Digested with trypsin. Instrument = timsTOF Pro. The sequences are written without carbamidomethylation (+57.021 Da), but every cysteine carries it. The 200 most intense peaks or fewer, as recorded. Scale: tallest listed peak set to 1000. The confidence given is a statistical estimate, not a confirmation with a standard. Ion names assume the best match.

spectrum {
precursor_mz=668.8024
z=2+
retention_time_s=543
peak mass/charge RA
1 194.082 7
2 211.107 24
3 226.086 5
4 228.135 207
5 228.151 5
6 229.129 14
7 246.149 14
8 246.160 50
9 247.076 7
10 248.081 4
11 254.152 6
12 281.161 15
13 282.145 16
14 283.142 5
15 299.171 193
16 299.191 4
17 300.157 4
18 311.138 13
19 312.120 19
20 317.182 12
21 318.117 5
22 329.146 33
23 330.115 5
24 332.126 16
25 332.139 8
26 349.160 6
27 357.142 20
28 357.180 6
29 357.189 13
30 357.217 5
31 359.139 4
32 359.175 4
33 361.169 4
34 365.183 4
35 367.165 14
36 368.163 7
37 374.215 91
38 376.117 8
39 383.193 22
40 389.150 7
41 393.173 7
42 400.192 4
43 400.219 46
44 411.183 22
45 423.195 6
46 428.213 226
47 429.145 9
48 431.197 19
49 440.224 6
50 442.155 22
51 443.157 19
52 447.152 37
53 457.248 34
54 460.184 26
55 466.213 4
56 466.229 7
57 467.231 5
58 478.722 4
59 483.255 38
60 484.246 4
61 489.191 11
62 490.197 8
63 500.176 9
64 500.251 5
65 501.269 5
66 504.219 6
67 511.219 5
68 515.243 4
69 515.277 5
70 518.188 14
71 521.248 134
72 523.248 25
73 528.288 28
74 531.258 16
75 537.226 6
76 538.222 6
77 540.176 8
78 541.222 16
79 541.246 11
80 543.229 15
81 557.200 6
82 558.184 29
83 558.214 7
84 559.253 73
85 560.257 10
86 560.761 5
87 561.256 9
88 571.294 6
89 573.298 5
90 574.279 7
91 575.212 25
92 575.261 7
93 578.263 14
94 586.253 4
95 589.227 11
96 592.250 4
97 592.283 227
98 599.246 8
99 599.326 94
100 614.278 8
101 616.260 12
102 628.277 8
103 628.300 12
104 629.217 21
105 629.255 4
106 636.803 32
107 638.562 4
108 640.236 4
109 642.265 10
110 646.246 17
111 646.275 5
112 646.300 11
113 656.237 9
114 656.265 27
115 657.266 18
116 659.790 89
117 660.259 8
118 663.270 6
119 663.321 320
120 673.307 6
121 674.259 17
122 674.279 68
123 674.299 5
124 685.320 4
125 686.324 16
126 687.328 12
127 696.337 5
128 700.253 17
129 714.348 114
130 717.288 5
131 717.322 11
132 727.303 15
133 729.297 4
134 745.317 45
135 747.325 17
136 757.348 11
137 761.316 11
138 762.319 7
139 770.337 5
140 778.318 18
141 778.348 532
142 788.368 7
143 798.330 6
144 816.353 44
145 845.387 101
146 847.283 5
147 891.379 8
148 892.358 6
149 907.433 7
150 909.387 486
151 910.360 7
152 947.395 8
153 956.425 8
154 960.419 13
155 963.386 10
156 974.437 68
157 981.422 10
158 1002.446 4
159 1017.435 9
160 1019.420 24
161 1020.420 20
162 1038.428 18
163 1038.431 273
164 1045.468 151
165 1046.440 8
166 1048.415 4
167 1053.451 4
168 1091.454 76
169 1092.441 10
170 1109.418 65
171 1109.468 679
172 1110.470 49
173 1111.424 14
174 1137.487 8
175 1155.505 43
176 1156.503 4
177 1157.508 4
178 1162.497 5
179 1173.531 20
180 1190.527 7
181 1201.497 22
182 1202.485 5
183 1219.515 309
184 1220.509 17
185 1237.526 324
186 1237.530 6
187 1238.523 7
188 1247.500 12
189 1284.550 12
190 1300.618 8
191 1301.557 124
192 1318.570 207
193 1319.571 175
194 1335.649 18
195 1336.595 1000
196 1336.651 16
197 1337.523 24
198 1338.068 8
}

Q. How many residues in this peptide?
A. Length: 12 residues.

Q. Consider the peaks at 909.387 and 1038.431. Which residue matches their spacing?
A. They sit 129.044 apart, and that matches glutamate (E) (residue mass 129.043).

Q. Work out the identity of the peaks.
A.
ion	m/z
prec	1336.595
y10	1109.468
y7	778.348
y8	909.387
y11	1237.526
y6	663.321
y11-H2O	1219.515
y9	1038.431
y5	592.283
b4	428.213
b2	228.135
b3	299.171
y10-CH4SO	1045.468
y4	521.248
y7-CH4SO	714.348
y8-CH4SO	845.387
y6-CH4SO	599.326
y3	374.215
prec-H2O++	659.790
b10	1091.454
b5	559.253
b6	674.279
y9-CH4SO	974.437
y10 13C	1110.470
a4	400.219
b7	745.317
b8	816.353
internal-AEMD	447.152
y4-CH4SO	457.248
internal-QAE	329.146
prec-CH4SO++	636.803
y5-CH4SO	528.288
b6-H2O	656.265
internal-QAEM	460.184
b2-NH3	211.107
b4-NH3	411.183
y11-CH4SO	1173.531
b6-H2O 13C	657.266
y11-H2O 13C	1220.509
a5	531.258
b3-NH3	282.145
internal-AEM	332.126
b7-H2O	727.303
b3-H2O	281.161
y2-NH3	229.129
y3-NH3	357.189
y6-NH3	646.300
a7	717.322
y7-NH3	761.316
b5-H2O	541.246
y10-NH3	1092.441
b5 13C	560.257
b9	963.386
y8-H2O	891.379
internal-EMD	376.117
y5-NH3	575.261
internal-MD	247.076
y7-NH3 13C	762.319
y11 13C	1238.523
internal-MDAA	389.150
y4-NH3	504.219
y8-NH3	892.358

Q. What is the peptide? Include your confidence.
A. {"VQAEMDAAM[Oxidation]QAR": "high, 99%"}

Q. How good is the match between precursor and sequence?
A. The theoretical value, m/z 668.8028, yields a relative error of -0.7 ppm.

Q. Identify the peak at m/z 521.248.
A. m/z: 521.248 | Ion: y4 | Description: the last 4 residues (MQAR), charge 1+

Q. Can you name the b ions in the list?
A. b2, b3, b4, b5, b6, b7, b8, b9 and b10.

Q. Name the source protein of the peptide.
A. Mucin-associated surface protein (MASP) (Amuc_0866, B2UQG4), residues 108 to 119.